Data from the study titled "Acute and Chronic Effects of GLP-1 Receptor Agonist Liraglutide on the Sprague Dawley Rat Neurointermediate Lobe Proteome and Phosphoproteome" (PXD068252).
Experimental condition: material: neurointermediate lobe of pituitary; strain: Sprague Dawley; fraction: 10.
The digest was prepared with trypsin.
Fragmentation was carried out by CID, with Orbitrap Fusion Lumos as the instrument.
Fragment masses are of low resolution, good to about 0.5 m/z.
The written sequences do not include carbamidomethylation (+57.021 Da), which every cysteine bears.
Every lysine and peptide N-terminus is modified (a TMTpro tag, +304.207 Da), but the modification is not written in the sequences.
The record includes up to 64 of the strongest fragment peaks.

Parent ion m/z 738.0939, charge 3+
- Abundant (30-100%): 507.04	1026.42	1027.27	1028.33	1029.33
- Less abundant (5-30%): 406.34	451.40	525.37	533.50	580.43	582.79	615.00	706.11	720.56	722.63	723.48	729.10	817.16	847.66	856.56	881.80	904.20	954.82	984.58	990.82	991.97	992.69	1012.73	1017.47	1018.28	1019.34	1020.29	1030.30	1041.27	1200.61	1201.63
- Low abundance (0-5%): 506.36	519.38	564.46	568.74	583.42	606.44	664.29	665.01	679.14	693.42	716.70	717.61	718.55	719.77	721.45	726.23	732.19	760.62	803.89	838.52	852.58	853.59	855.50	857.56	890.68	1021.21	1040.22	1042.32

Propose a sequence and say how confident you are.
- TLSSYQTDKEK - 99%

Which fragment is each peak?
y1 +K 451.40
y2 +E 580.43
y3 +K 1012.73
y3^2 507.04
y5^2 +TD 615.00
y6^2 +Q 679.14
y7^2 +Y 760.62
y9^2 +SS 847.66
y10^2 +L 904.20
b1 +T 406.34
b2 +L 519.38
b3 +S 606.44
b4 +S 693.42
b5 +Y 856.56
b6 +Q 984.58
b8 +TD 1200.61
b9^2 +K 817.16
b10^2 +E 881.80
b5 iso1 857.56
b8 iso1 1201.63